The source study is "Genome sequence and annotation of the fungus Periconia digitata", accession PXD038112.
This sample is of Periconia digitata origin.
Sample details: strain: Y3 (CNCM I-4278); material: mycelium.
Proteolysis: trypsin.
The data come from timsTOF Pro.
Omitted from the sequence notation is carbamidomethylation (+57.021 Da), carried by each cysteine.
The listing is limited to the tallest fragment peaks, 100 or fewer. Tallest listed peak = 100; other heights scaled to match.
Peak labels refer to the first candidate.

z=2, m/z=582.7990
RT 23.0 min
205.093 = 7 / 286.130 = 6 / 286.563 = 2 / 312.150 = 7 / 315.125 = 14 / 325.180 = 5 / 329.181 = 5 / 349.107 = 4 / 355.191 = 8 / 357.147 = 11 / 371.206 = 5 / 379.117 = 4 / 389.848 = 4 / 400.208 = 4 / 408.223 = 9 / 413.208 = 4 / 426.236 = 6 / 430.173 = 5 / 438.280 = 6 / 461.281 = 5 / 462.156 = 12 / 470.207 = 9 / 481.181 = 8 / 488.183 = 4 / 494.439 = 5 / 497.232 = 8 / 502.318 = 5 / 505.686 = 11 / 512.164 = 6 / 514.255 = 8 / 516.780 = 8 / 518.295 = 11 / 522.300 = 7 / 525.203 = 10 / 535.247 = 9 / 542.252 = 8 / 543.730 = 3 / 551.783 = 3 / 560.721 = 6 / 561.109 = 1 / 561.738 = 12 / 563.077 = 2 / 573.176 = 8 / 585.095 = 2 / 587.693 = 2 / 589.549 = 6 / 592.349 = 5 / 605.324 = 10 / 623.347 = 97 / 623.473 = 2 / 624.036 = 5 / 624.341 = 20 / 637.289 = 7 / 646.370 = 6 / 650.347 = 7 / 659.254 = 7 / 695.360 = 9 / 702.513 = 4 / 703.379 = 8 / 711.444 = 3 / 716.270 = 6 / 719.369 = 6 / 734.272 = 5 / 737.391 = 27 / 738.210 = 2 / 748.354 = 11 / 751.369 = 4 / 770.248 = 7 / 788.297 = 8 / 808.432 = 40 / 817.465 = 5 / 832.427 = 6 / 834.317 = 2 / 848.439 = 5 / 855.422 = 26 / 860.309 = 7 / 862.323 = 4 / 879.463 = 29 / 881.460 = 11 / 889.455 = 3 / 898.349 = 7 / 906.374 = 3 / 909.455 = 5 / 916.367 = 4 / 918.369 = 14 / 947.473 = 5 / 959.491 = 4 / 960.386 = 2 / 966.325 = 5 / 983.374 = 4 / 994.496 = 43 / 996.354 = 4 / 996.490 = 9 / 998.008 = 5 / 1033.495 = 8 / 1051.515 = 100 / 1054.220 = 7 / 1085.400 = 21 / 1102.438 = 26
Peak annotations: y4 (413.208), y6 (623.347), y7 (737.391), y8 (808.432), y9 (879.463), y10 (994.496), y11 (1051.515), b6 (542.252), y7-H2O (719.369), y11-H2O (1033.495), b9-NH3 (848.439), int. PLLH (461.281)
Leading candidate: IGDAANPLLHGS
ID confidence: confident
Lower-ranked matches: none found
Mods: none | Calculated monoisotopic mass: 1163.5935 Da | Share of listed intensity explained: 38% | Cleavages seen: 7 of 11 | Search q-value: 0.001 | Protein match: Transcription initiation factor IIB (PDIGIT_LOCUS13215, A0A9W4US07) | Residues: 92-103 | Species: Periconia digitata | Neutral mass: 1163.583 Da | Termini: one end was not made by the enzyme | Residues whose order the peaks leave open: P7-L8, L9-S12